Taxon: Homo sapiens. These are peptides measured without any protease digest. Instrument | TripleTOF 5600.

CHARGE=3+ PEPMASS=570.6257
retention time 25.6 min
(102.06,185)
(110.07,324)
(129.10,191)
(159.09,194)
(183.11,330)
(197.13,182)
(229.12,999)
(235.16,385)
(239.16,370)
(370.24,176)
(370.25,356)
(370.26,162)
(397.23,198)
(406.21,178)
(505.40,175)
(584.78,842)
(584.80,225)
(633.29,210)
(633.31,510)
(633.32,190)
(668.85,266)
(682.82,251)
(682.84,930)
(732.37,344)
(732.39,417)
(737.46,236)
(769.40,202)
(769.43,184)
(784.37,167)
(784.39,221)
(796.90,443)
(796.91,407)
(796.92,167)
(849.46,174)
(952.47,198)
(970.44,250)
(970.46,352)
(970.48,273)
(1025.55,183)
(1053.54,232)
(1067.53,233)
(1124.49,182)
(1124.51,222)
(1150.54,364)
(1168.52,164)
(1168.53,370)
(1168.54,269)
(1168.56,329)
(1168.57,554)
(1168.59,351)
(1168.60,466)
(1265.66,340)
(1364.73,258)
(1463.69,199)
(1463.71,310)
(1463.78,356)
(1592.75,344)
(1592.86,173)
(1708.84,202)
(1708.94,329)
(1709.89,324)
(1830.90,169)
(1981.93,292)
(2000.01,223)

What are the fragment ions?
229.12 (y2-H2O+) | 682.84 (b11++) | 584.78 (b9++) | 633.31 (b10++) | 796.90 (b13++) | 1150.54 (b9-H2O+) | 1592.75 (b13+) | 732.37 (b12++) | 1168.56 (b9+) | 110.07 (Imm-H) | 1709.89 (prec+) | 1463.71 (b12+) | 1053.54 (b8+) | 769.40 (b6+) | 397.23 (int(PWL)) | 159.09 (Imm-W) | 102.06 (Imm-E)

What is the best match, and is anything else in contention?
{"TPWLRDFHDPVVEV": "99%"}

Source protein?
CMRF35-like molecule 8 (CD300A, Q9UGN4), residues 107 to 120.

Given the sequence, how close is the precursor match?
Compared with the calculated m/z (570.6264), the error amounts to -1.2 ppm.

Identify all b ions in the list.
b6, b8, b9, b10, b11, b12 and b13.

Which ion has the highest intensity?
Assignment for m/z 229.12: y2-H2O+, i.e. the last 2 residues (EV), charge 1+ after loss of water.